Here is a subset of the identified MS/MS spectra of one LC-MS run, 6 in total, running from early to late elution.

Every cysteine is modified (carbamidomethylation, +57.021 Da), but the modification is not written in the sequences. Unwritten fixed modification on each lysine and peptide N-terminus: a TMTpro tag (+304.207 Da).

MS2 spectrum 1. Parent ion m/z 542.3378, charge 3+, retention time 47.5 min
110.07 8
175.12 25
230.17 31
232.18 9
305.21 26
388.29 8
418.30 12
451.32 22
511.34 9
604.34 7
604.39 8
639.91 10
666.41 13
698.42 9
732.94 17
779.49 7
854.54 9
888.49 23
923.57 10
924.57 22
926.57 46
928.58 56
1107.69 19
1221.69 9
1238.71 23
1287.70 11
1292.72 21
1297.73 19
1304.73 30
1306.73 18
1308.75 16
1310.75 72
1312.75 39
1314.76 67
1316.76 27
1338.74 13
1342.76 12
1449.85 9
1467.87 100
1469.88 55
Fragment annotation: y1+ +R at 175.12; y6+ at 604.34; y9+ +GLN at 888.49; b4++ at 511.34; b6++ +SV at 604.39; b7++ +A at 639.91; whole tag at 305.21
Top hit: KGLNSVATAR - strong, 90%
Calculated monoisotopic mass: 1623.9917 Da | Error: -0.1 ppm | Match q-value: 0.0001 | Protein: Epoxide hydrolase 1 (Ephx1, Q9D379)

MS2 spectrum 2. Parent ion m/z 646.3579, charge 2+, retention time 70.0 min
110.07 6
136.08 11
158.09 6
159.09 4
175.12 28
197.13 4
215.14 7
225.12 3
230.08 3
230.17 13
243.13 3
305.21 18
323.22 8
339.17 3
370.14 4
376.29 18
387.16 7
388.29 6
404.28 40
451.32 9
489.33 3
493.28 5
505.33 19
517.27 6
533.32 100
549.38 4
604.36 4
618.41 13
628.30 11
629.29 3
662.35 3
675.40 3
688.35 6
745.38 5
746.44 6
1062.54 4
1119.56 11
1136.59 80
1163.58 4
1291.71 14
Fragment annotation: y1+ +R at 175.12; y7+ at 688.35; b3+ +GIE at 604.36; b4+ +A at 675.40; b5+ +A at 746.44; y1-NH3+ at 158.09; precursor+ at 1291.71; imm W at 159.09; whole tag at 305.21
Top hit: GIEAAWAGGR - strong, 90%
Calculated monoisotopic mass: 1290.7005 Da | Error: +0.6 ppm | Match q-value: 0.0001

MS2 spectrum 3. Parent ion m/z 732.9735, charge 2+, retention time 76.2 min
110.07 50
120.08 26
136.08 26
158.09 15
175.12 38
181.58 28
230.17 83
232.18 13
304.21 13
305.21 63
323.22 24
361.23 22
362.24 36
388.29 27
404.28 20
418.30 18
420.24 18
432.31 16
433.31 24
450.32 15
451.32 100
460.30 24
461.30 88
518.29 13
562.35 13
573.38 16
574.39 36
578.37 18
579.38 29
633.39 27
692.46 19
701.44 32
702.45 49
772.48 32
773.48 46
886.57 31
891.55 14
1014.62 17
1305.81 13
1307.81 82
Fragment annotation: y1+ +K at 451.32; y2+ +Q at 579.38; y3+ +I at 692.46; y5+ +QA at 891.55; b1+ +G at 362.24; b2+ +V at 461.30; b3+ +I at 574.39; b4+ +Q at 702.45; b5+ +A at 773.48; b6+ +I at 886.57; b7+ +Q at 1014.62; y2-NH3+ at 562.35; a2+ at 433.31; whole tag at 305.21
Top hit: GVIQAIQK - very strong, 99%
Calculated monoisotopic mass: 1463.9321 Da | Error: +0.2 ppm | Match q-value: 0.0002 | Protein: Reticulon-4 (Rtn4, Q99P72)

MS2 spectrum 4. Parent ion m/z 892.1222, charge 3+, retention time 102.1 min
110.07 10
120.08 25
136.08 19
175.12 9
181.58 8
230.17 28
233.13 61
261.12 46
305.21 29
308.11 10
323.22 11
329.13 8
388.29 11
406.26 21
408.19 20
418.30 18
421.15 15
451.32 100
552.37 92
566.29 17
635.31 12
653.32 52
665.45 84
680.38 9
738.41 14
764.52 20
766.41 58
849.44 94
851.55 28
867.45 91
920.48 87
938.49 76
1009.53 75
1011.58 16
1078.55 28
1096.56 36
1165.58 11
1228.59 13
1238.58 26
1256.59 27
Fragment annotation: y1+ +K at 451.32; y2+ +T at 552.37; y3+ +L at 665.45; y4+ +V at 764.52; y5+ +S at 851.55; y6+ +C at 1011.58; b1+ +T at 406.26; b2+ +C at 566.29; b3+ +S at 653.32; b4+ +L at 766.41; b5+ +T at 867.45; b6+ +A at 938.49; b7+ +A at 1009.53; b8+ +S at 1096.56; b9+ +C at 1256.59; b3-H2O+ at 635.31; b5-H2O+ at 849.44; b6-H2O+ at 920.48; b8-H2O+ at 1078.55; b9-H2O+ at 1238.58; a4+ at 738.41; a9+ at 1228.59; int(PY-CO) at 233.13; int(PY) at 261.12; int(FC) at 308.11; int(PYF) at 408.19; int(CPY) at 421.15; imm F at 120.08; imm Y at 136.08; whole tag at 305.21
Top hit: TCSLTAASCPYFCSVLTK - very strong, 99%
Calculated monoisotopic mass: 2673.3462 Da | Error: -0.5 ppm | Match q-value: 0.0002 | Protein: Ribonuclease inhibitor (Rnh1, Q91VI7)

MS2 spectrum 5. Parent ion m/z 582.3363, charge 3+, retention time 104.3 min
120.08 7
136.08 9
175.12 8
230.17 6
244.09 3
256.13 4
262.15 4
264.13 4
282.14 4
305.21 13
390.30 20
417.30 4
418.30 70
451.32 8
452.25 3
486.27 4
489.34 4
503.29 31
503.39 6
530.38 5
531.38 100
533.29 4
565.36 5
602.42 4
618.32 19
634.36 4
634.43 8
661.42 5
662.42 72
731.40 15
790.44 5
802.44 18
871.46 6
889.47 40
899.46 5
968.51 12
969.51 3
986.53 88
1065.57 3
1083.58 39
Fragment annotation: y1+ +R at 175.12; y2+ +S at 262.15; y4+ +QL at 503.29; y5+ +D at 618.32; y6+ +L at 731.40; y7+ +A at 802.44; y8+ +S at 889.47; y9+ +P at 986.53; y10+ +P at 1083.58; b1+ +I at 418.30; b2+ +I at 531.38; b3+ +M at 662.42; y4-NH3+ at 486.27; y8-H2O+ at 871.46; y9-H2O+ at 968.51; y9-NH3+ at 969.51; y10-H2O+ at 1065.57; y10-H2O++ at 533.29; a1+ at 390.30; a2+ at 503.39; a3+ at 634.43; int(DQ) at 244.09; int(PSA) at 256.13; int(PPS-H2O) at 264.13; int(PPS) at 282.14; whole tag at 305.21
Top hit: IIMPPSALDQLSR - very strong, 99%
Calculated monoisotopic mass: 1743.9878 Da | Error: -0.4 ppm | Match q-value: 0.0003 | Protein: Ubiquitin recognition factor in ER-associated degradation protein 1 (Ufd1, P70362)

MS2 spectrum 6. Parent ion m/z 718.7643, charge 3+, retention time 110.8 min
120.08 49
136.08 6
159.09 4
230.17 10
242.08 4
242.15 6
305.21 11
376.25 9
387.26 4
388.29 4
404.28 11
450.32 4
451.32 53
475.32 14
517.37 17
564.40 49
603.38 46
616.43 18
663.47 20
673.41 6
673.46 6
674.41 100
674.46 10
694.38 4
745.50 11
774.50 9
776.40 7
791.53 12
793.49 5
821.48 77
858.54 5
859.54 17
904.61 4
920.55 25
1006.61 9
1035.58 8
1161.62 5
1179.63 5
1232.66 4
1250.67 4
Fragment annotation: y1+ +K at 451.32; y2+ +L at 564.40; y3+ +V at 663.47; y4+ +Q at 791.53; y5+ +I at 904.61; b1+ +A at 376.25; b2+ +V at 475.32; b3+ +Q at 603.38; b4+ +A at 674.41; b5+ +F at 821.48; b6+ +V at 920.55; b7+ +D at 1035.58; b9+ +GS at 1179.63; b10+ +A at 1250.67; y4-NH3+ at 774.50; b9-H2O+ at 1161.62; b10-H2O+ at 1232.66; a5+ at 793.49; int(IQ) at 242.15; imm F at 120.08; whole tag at 305.21
Top hit: AVQAFVDGSAIQVLK - very strong, 99%
Calculated monoisotopic mass: 2153.2705 Da | Error: +0.2 ppm | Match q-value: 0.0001 | Protein: SPATS2-like protein (Spats2l, Q91WJ7)

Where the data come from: The analysed material came from Mus musculus. Sample conditions: material: chondrocytes; extract: total protein (unenriched); fraction: 04. The enzyme used for digestion was trypsin. Instrument for these spectra: Orbitrap Fusion Lumos.